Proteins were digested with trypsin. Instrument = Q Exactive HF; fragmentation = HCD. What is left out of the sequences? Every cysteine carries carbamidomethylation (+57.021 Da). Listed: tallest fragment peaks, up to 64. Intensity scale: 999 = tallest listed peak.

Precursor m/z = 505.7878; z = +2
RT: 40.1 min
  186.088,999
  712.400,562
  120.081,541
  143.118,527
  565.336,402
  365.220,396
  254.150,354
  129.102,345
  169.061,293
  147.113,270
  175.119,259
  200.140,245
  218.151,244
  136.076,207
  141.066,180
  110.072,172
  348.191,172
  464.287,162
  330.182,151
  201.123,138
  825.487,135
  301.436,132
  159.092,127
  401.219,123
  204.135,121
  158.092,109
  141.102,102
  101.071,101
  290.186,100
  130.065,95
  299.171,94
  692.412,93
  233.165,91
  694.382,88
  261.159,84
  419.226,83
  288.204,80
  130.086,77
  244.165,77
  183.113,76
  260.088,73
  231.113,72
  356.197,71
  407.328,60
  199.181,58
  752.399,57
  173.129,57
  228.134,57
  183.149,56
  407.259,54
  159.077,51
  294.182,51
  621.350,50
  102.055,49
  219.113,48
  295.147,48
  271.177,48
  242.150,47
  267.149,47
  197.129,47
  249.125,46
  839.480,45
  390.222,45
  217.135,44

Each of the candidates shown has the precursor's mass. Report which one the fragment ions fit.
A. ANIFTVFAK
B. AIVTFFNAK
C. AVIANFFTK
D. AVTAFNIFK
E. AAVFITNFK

Result: A, ANIFTVFAK. The counts of b and y ions that match are 9 for A, 2 for B, 1 for C, 4 for D and 3 for E.

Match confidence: 99%
Fragment assignments: 120.081 -> immonium F, 129.102 -> y1-H2O, 130.086 -> y1-NH3, 147.113 -> y1, 158.092 -> a2, 169.061 -> b2-NH3, 186.088 -> b2, 200.140 -> y2-H2O, 201.123 -> y2-NH3, 218.151 -> y2, 219.113 -> int FA, 228.134 -> int NI, 231.113 -> int FT-H2O, 233.165 -> int IF-CO, 249.125 -> int FT, 261.159 -> int IF, 271.177 -> a3, 299.171 -> b3, 348.191 -> y3-NH3, 365.220 -> y3, 419.226 -> int TVFA, 464.287 -> y4, 565.336 -> y5, 712.400 -> y6, 825.487 -> y7